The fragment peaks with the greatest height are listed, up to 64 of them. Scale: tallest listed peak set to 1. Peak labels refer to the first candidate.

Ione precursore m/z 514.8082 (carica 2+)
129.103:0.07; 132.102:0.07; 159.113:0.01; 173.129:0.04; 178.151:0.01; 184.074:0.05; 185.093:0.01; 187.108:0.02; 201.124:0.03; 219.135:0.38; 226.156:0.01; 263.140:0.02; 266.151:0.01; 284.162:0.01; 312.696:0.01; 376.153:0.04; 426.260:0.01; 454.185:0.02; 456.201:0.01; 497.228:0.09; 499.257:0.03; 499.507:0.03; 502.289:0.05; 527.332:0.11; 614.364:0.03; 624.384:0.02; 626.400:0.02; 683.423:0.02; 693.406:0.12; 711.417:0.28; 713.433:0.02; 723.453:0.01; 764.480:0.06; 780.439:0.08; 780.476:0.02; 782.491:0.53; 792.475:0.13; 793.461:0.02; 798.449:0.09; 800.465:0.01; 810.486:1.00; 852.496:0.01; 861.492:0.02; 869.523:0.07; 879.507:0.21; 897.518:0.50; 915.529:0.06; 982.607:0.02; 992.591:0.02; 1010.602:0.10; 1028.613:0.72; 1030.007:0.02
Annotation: 132.102: y1 | 219.135: y2 | 502.289: y5 | 527.332: b4 | 624.384: b5 | 312.696: b5++ | 711.417: b6 | 810.486: b7 | 897.518: b8 | 201.124: y2-H2O | 693.406: b6-H2O | 792.475: b7-H2O | 793.461: b7-NH3 | 879.507: b8-H2O | 683.423: a6 | 782.491: a7 | 869.523: a8 | 1028.613: precursor | 159.113: SV-CO internal | 185.093: PS internal | 187.108: SV internal | 266.151: PSV-H2O internal | 284.162: PSV internal
Best candidate: KRIEPSVSL, confident, 99%
Elemental formula: C45H81N13O14
Calculated mass: 1027.6026 Da
Precursor mass error: -0.7 ppm
Organism: Homo sapiens
Order taken from the database: K1-E4

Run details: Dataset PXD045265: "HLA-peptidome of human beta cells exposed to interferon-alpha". Organism(s): Homo sapiens. Sample conditions: strain: ECN90 beta-cell line; material: pancreatic beta cells; treatment: interferon-alpha; fraction: odd HPLC fractions pool. Digestion enzyme: none used. Note that the instrument was Q Exactive HF.